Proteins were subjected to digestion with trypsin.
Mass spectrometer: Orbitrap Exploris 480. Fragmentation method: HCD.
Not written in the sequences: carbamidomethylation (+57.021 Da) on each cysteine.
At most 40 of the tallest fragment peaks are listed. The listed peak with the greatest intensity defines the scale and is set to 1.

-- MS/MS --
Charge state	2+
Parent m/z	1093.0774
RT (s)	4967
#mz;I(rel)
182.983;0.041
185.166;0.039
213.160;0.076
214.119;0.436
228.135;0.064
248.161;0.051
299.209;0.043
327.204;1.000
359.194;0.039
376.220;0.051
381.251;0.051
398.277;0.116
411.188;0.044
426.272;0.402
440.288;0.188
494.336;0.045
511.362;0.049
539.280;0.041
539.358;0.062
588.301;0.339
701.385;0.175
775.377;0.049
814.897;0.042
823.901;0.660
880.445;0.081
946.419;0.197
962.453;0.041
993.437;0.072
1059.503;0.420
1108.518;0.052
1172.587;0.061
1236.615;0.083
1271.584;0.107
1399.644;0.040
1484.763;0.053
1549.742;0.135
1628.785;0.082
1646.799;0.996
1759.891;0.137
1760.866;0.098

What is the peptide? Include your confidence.
- VNLVLPPTDKYEDIPDQTK (99%)

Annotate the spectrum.
- 185.17: int(LV-28)
- 213.16: int(LV)
- 214.12: b2
- 228.14: int(NL)
- 248.16: y2
- 299.21: a3
- 327.20: b3
- 359.19: y3-17
- 376.22: y3
- 398.28: a4
- 411.19: int(PPTD)
- 426.27: b4
- 440.29: int(NLVL)
- 511.36: a5
- 539.28: int(PPTDK)
- 539.36: b5
- 588.30: y5
- 701.39: y6
- 775.38: y13^2
- 814.90: y14-18^2
- 823.90: y14^2
- 880.45: y15^2
- 1108.52: y9
- 1236.62: y10
- 1484.76: b13
- 1549.74: y13
- 1628.79: y14-18
- 1646.80: y14
- 1759.89: y15

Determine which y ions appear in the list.
y2, y3, y5, y6, y9, y10, y13, y14 and y15.

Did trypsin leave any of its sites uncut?
missed=1; after K10.

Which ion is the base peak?
m/z 327.204 represents b3, namely the first 3 residues (VNL), charge 1+.

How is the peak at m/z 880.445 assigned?
For m/z 880.445, the assignment is y15^2: the last 15 residues (LPPTDKYEDIPDQTK), charge 2+.